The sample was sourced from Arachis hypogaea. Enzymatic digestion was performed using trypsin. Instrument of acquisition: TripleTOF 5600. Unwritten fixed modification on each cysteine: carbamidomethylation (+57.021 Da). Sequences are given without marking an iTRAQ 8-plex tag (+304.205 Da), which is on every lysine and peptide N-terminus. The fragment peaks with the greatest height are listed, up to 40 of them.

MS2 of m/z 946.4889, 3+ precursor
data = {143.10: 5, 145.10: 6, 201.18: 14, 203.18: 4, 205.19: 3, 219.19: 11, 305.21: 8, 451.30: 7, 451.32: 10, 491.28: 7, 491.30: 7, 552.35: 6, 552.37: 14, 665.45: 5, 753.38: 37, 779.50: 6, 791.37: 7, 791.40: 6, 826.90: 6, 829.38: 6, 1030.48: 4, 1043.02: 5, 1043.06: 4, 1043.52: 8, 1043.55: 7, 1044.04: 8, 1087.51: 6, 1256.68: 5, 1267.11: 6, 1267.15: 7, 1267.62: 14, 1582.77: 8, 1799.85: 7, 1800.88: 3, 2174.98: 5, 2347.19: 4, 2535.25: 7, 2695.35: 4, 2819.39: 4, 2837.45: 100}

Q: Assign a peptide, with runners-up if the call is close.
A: WFDPLRESMDAFMQNITK
Assignment confidence: secure

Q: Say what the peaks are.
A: 305.21 [intact tag], 451.32 [y1], 491.30 [b1], 552.37 [y2], 665.45 [y3], 753.38 [b3], 779.50 [y4], 791.40 [b10++], 826.90 [b11++], 1043.06 [y15++], 1043.55 [y15++ isotope], 1256.68 [y8], 1799.85 [b12], 2347.19 [y17], 2837.45 [precursor]

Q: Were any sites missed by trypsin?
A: 1 missed: after R6.

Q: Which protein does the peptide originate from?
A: argininosuccinate synthase (Ahy_B04g071220, A0A444ZK96), residues 403 to 420; number of other genes with the same peptide: 1.